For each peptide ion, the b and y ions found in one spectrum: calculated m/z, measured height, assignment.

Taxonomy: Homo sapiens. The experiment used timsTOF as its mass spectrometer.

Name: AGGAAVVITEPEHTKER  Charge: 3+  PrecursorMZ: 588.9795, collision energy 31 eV
{257.12, 176} [b4], {328.16, 128} [b5], {335.69, 266} [y5^2], {427.23, 446} [b6], {448.73, 371} [y7^2]
{513.25, 168} [y8^2], {526.30, 88} [b7], {533.30, 373} [y4], {563.78, 369} [y9^2], {620.32, 698} [y10^2]
{669.85, 341} [y11^2], {670.36, 999} [y5], {719.39, 184} [y12^2], {731.39, 130} [b15^2], {754.91, 287} [y13^2]
{790.43, 348} [y14^2], {799.41, 107} [y6], {818.94, 394} [y15^2], {847.45, 207} [y16^2], {896.46, 544} [y7]
{1025.50, 77} [y8], {1126.55, 153} [y9], {1239.63, 111} [y10], {1338.70, 96} [y11]

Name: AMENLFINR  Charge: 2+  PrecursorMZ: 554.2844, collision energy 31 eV
{289.16, 285} [y2], {332.13, 48} [b3], {402.25, 169} [y3], {446.17, 189} [b4], {549.31, 999} [y4]
{559.25, 71} [b5], {662.40, 428} [y5], {706.32, 56} [b6], {776.44, 420} [y6], {819.41, 28} [b7]
{905.48, 552} [y7], {933.45, 33} [b8], {1036.52, 27} [y8]

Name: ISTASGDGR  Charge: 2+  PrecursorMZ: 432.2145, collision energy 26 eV
{347.17, 613} [y3], {404.19, 919} [y4], {491.22, 829} [y5], {562.26, 818} [y6], {663.31, 568} [y7]
{750.34, 999} [y8]

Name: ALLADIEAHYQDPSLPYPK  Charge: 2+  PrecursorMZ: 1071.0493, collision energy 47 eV
{244.17, 716} [y2], {298.21, 500} [b3], {484.28, 895} [b5], {504.28, 738} [y4], {597.36, 656} [b6]
{617.37, 999} [y5], {797.44, 663} [b8], {801.45, 716} [y7], {934.50, 209} [b9], {1044.54, 283} [y9]
{1207.60, 581} [y10], {1340.65, 283} [b12], {1344.66, 432} [y11], {1415.70, 559} [y12], {1544.74, 358} [y13]

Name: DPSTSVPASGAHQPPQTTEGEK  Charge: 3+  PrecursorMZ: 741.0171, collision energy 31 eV
{213.09, 787} [b2], {300.12, 251} [b3], {488.20, 642} [b5], {493.74, 675} [y9^2], {587.27, 602} [b6]
{817.89, 999} [y16^2], {867.43, 556} [y17^2], {910.94, 840} [y18^2], {961.47, 410} [y19^2], {970.45, 218} [b11]
{986.48, 628} [y9], {1004.98, 377} [y20^2], {1114.54, 576} [y10]

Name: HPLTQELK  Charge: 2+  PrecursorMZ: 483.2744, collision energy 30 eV
{235.12, 760} [b2], {260.20, 455} [y2], {348.20, 268} [b3], {389.24, 354} [y3], {449.25, 466} [b4]
{517.30, 380} [y4], {577.31, 362} [b5], {618.35, 302} [y5], {706.35, 518} [b6], {731.43, 999} [y6]
{819.44, 287} [b7], {828.48, 712} [y7]

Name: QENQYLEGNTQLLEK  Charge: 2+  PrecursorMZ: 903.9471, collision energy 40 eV
{258.11, 376} [b2], {389.24, 170} [y3], {500.21, 210} [b4], {502.32, 336} [y4], {663.27, 295} [b5]
{902.49, 226} [y8], {905.40, 999} [b7], {1031.54, 158} [y9], {1144.62, 121} [y10], {1177.51, 226} [b10]
{1549.79, 133} [y13]

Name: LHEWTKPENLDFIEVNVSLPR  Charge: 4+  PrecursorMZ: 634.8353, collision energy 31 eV
{251.15, 188} [b2], {272.17, 413} [y2], {380.19, 134} [b3], {385.26, 246} [y3], {392.74, 389} [y7^2]
{457.26, 298} [y8^2], {472.29, 999} [y4], {566.27, 213} [b4], {568.28, 70} [b9^2], {571.36, 401} [y5]
{624.82, 106} [b10^2], {667.32, 243} [b5], {682.34, 373} [b11^2], {685.40, 859} [y6], {755.87, 258} [b12^2]
{784.47, 140} [y7], {795.41, 313} [b6], {812.41, 267} [b13^2], {876.93, 109} [b14^2], {913.51, 182} [y8]
{926.47, 328} [b15^2], {935.51, 298} [y16^2], {983.49, 298} [b16^2], {1021.51, 149} [b8]